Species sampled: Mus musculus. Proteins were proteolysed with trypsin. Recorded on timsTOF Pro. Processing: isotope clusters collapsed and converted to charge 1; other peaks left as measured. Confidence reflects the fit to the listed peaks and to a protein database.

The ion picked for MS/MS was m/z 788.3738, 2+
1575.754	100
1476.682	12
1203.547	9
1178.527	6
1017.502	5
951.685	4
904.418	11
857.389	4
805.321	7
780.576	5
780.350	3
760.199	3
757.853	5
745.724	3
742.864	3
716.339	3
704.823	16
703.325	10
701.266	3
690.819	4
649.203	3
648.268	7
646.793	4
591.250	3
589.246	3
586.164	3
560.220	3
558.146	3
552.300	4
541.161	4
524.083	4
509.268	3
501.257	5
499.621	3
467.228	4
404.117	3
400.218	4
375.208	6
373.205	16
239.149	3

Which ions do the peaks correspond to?
373.205 (y3); 648.268 (y5); 703.325 (y11++); 904.418 (y7); 1017.502 (y8); 1203.547 (b10); 1476.682 (y12); 1575.754 (precursor)

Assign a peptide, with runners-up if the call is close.
VALDC(cam)IKQC(cam)DPEK (99%)